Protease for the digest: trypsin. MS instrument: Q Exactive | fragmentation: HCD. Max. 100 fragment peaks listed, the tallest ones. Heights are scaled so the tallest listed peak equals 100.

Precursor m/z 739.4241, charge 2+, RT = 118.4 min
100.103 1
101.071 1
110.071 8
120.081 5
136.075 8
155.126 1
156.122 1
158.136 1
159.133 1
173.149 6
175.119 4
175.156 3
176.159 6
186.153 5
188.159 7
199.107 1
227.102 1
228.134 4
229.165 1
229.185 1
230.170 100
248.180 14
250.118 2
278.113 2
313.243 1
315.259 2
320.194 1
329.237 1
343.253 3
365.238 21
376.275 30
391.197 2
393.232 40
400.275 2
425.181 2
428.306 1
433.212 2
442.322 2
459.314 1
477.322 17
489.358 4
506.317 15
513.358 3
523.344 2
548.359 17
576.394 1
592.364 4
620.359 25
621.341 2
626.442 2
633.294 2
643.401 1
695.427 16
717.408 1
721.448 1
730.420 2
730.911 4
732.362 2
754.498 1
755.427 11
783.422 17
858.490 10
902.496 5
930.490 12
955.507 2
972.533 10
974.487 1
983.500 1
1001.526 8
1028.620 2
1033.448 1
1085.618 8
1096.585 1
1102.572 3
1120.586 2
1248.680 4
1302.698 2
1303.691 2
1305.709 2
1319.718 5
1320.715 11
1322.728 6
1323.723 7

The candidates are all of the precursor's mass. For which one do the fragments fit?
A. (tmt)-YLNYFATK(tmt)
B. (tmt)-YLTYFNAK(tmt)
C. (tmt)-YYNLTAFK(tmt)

(tmt)-YLNYFATK(tmt) (A).

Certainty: 0.99
Peaks accounted for: 120.081 (imm(F)); 136.075 (imm(Y)); 228.134 (internal-LN); 230.170 (cleaved tag); 250.118 (internal-NY-CO); 278.113 (internal-NY); 365.238 (a1); 376.275 (y1); 391.197 (internal-LNY); 393.232 (b1); 425.181 (internal-NYF); 459.314 (y2-H2O); 477.322 (y2); 506.317 (b2); 548.359 (y3); 592.364 (a3); 620.359 (b3); 695.427 (y4); 730.420 (p-H2O^2+); 730.911 (p-NH3^2+); 755.427 (a4); 783.422 (b4); 858.490 (y5); 902.496 (a5); 930.490 (b5); 955.507 (y6-NH3); 972.533 (y6); 1001.526 (b6); 1085.618 (y7); 1102.572 (b7)